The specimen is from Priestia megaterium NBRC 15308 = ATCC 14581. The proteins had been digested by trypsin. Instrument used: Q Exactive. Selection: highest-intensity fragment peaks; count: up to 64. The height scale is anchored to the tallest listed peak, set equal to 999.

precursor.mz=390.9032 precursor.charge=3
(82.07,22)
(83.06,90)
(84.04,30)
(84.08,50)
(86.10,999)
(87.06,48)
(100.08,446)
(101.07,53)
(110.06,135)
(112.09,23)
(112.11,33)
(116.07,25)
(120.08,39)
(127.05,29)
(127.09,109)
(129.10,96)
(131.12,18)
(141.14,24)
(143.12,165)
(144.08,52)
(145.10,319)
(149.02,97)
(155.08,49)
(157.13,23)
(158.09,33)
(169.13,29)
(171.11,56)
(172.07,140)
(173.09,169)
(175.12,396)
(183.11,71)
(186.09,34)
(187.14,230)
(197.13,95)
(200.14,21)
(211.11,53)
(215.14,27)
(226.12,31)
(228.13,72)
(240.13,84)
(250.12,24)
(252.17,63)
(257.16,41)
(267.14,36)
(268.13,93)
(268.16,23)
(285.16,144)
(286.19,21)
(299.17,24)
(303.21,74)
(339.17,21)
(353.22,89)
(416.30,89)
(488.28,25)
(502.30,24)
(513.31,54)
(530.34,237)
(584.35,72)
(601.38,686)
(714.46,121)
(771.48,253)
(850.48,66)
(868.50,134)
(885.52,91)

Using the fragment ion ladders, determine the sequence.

Given a precursor m/z of 390.9032 and a charge of 3+, the neutral mass equals 1169.688 Da.

y ladder, read from the C-terminal end, beginning with water plus a proton (19.018):
y1 175.12: +156.10 = R
y2 303.21: +128.09 = K
y3 416.30: +113.09 = L/I
y4 530.34: +114.04 = N
y5 601.38: +71.04 = A
y6 714.46: +113.08 = L/I
y7 771.48: +57.02 = G
y8 885.52: +114.04 = N
Step from the last y ion to MH+: 285.18 = a gap that this step does not resolve

Sequence with mass gaps: [gap 285.18]NGLANLKR. L = Leu or Ile.

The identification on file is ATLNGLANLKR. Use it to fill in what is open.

285.18 = ATL (calculated 285.169)
The whole peptide comes to 1169.688 Da, against 1169.688 measured.

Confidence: very high
Peak annotations: 84.08 K-NH3 immonium, 86.10 L/I immonium, 87.06 N immonium, 112.09 R-NH3 immonium, 143.12 int GL-CO, 144.08 int NG-CO, 145.10 a2, 155.08 b2-H2O, 158.09 y1-NH3, 171.11 int GL, 172.07 int NG, 173.09 b2, 175.12 y1, 186.09 int AN, 187.14 int TL-CO, 197.13 int TL-H2O, 200.14 y3-NH3++, 215.14 int TL, 228.13 int LN, 257.16 y4-NH3++, 268.16 b3-H2O, 285.16 int LNG, 286.19 y2-NH3, 299.17 int LAN, 303.21 y2, 416.30 y3, 513.31 y4-NH3, 530.34 y4, 584.35 y5-NH3, 601.38 y5, 714.46 y6, 771.48 y7, 850.48 b9-H2O, 885.52 y8